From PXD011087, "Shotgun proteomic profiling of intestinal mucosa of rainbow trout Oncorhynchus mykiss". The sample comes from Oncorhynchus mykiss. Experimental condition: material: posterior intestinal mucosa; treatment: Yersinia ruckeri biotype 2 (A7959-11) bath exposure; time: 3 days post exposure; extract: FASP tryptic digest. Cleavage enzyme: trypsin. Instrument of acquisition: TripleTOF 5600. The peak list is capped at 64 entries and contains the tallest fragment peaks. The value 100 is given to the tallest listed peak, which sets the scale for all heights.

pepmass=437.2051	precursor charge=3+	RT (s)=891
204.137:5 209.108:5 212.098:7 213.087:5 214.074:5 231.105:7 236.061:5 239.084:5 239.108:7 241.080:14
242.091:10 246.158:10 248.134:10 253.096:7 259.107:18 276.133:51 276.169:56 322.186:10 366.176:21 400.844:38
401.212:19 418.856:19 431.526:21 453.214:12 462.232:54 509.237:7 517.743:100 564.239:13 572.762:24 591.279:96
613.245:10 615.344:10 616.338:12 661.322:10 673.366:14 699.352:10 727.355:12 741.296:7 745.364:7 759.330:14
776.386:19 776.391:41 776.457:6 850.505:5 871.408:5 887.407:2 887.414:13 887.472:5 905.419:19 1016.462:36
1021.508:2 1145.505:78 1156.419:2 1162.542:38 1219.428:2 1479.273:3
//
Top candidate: FQEEGKEGETR [0.99]
PTMs: none
Calculated monoisotopic mass: 1308.5946 Da
Precursor error: -0.9 ppm
Backbone bonds with an ion: 7 of 10
Source protein: Arp2/3 complex 34 kDa subunit (LOC110495471, A0A8C7NYJ1)
Order not shown by the fragments: G5-K6, G8-E9, T10-R11
Annotation: 259.107 [b2-NH3], 276.133 [b2], 276.169 [y2], 431.526 [precursor-NH3³⁺], 453.214 [y8²⁺], 462.232 [y4], 509.237 [y9-NH3²⁺], 517.743 [y9²⁺], 572.762 [y10-H2O²⁺], 591.279 [y5], 776.391 [y7], 887.414 [y8-H2O], 905.419 [y8], 1016.462 [y9-H2O], 1145.505 [y10-NH3], 1162.542 [y10]